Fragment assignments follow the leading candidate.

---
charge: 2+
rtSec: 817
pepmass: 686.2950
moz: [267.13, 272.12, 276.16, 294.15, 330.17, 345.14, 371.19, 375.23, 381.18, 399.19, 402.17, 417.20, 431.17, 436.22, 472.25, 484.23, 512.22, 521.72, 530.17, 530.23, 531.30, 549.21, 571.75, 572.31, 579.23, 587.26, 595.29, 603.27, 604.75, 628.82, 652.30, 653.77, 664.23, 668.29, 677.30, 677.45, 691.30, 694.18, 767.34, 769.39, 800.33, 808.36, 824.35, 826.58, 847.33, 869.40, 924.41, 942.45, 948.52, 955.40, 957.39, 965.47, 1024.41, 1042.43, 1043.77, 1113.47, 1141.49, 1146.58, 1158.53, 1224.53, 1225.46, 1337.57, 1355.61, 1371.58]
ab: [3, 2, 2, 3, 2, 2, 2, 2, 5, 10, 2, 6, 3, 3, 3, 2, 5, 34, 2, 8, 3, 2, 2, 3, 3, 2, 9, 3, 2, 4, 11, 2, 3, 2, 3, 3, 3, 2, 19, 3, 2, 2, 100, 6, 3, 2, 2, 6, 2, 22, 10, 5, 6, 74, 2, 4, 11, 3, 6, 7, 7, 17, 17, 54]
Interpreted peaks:
276.16 y(2) +EK
595.29 y(5) +STM
652.30 y(6) +G
767.34 y(7) +N[Deamidated]
824.35 y(8) +G
955.40 y(9) +M
1042.43 y(10) +S
521.72 y(10)²⁺
1141.49 y(11) +V
330.17 b(3) +ETV
417.20 b(4) +S
1225.46 b(12)
1024.41 y(10)-H2O
1224.53 y(12)-H2O
399.19 b(4)-H2O
530.23 b(5)-H2O
587.26 b(6)-H2O
847.33 b(9)-NH3
677.30 precursor-H2O²⁺
1371.58 precursor
Candidate: ETVSMGN[Deamidated]GSTMEK
Assignment confidence: firm
Modified residues: deamidation on N7
Monoisotopic mass: 1370.5694 Da
Precursor error: +4.4 ppm
Intensity explained: 70%
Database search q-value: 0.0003
Observed mass: 1370.575 Da
Order not shown by the fragments: E1-T2, S9-M11

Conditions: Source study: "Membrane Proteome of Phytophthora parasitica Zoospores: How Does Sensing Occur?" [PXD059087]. The sample originates from Phytophthora nicotianae. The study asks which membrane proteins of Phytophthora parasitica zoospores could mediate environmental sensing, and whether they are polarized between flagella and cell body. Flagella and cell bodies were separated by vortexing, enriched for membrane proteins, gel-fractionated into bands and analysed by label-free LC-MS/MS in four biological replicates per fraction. The sample: material: zoospore flagella membrane fraction; time: zoospore stage; medium: V8 liquid medium, then 2% water agar for 7 days, zoospores released in water; extract: membrane-enriched (Mem-PER), SDS-PAGE gel band in-gel tryptic digest. Digestion was done with trypsin. What were the spectra measured on? timsTOF Pro.